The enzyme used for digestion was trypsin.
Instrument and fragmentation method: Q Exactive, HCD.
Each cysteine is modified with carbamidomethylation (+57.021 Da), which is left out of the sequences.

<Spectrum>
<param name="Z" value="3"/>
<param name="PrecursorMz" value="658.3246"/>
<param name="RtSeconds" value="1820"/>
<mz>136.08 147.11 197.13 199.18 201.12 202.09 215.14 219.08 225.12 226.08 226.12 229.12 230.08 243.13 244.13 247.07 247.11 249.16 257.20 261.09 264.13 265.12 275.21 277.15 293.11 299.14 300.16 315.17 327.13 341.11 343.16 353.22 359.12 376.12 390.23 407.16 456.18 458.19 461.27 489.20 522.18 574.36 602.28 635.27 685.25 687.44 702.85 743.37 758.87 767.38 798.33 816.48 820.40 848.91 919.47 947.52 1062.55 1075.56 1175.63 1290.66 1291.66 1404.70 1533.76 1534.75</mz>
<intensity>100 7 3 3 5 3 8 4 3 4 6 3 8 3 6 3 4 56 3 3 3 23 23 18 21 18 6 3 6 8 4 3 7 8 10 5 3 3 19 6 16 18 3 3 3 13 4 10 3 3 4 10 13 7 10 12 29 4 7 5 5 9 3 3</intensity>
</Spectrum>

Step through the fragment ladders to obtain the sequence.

The neutral mass of the precursor (m/z 658.3246, 3+) is 1971.952 Da.

y series read C-terminus first; origin at water plus a proton (19.018):
y1 147.11: +128.09 = K
y2 275.21: +128.10 = K
y3 390.23: +115.02 = D
y4 461.27: +71.04 = A
y5 574.36: +113.09 = L/I
y6 687.44: +113.08 = L/I
y7 816.48: +129.04 = E
y8 947.52: +131.04 = M
y9 1062.55: +115.03 = D
y10 1175.63: +113.08 = L/I
y11 1290.66: +115.03 = D
y12 1404.70: +114.04 = N
y13 1533.76: +129.06 = E
Going from the last y ion to the whole peptide (MH+): 439.20 = an unresolved gap

With a proton (1.007) as the starting point, the b ladder from the N-terminus reads:
b2 277.15: +276.14 = a gap that fits L/I + Y (order open)
b 798.33: +521.18 = an unresolved gap

Across the two ladders, b 277.15 to the complement of y 1533.76: 163.06 = Y

Together the steps give [276.14]YENDLDMELLADKK, with each open stretch written as its mass. L is written for L/I.

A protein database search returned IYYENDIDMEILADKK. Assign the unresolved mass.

- IY: calculated 276.147, observed 276.14
The whole peptide comes to 1971.950 Da, against 1971.952 measured.

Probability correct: 0.99
Peak assignments:
mz,ion
136.08,imm(Y)
249.16,a2
1062.55,y9
265.12,internal YE-CO
275.21,y2
293.11,internal YE
461.27,y4
574.36,y5
277.15,b2
299.14,internal YY-CO
522.18,internal YEND
687.44,y6
947.52,y8
816.48,y7
390.23,y3
1404.70,y12
376.12,internal DME
341.11,internal END-H2O
230.08,internal ND
215.14,internal EI-CO
147.11,y1
848.91,y14^2
359.12,internal END
1175.63,y10
244.13,internal DK
327.13,internal YY
489.20,internal IDME
300.16,internal LAD
1291.66,y11 isotope
407.16,internal YEN
201.12,internal DI-CO
1290.66,y11
343.16,internal NDI
702.85,y12^2
798.33,b6
219.08,internal DM-CO
315.17,internal ADK
225.12,internal EI-H2O
458.19,internal NDID
229.12,internal DI
243.13,internal EI
257.20,y2-H2O
456.18,internal YYE
247.07,internal DM
261.09,internal ME
1534.75,y13 isotope
767.38,y13^2
1533.76,y13